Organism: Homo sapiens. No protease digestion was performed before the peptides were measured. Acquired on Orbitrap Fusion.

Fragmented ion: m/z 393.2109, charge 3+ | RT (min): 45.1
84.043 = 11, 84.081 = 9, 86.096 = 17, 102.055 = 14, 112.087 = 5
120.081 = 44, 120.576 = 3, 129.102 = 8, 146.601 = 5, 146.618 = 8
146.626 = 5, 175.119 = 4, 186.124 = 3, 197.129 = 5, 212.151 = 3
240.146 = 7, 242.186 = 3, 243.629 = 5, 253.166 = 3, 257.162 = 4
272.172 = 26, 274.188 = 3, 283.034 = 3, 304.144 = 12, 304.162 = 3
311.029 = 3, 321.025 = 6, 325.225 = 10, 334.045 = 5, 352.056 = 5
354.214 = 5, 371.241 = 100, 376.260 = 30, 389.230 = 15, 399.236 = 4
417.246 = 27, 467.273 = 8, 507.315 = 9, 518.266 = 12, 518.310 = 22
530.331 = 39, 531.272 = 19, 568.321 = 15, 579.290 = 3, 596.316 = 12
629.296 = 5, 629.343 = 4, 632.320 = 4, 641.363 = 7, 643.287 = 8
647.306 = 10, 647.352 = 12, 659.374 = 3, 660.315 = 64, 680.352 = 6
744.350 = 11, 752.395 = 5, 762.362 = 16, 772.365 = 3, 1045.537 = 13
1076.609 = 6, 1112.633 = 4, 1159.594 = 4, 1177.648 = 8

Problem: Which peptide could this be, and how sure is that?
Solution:
1) RM[Oxidation]INEFPRV - firm, 99%

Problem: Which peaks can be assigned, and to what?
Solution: 84.04 [imm(E-H2O)], 86.10 [imm(L/I)], 102.06 [imm(E)], 112.09 [imm(R-NH3)], 120.08 [imm(F)], 186.12 [y3++], 240.15 [b2-CH4SO+], 257.16 [y2-NH3+], 274.19 [y2+], 304.14 [b2+], 354.21 [y3-NH3+], 371.24 [y3+], 389.23 [a3+], 467.27 [b4-CH4SO+], 518.31 [y4+], 531.27 [b4+], 596.32 [b5-CH4SO+], 629.34 [y5-H2O+], 632.32 [a5+], 643.29 [b5-NH3+], 647.35 [y5+], 660.32 [b5+]
Probably co-isolated: KLM[Oxidation]EEIREL, charge 3, m/z 392.88; its peaks: 242.19 [b2+], 417.25 [y3+], 518.27 [b4+], 530.33 [y4+], 647.31 [b5+], 659.37 [y5+], 1045.54 [b8+]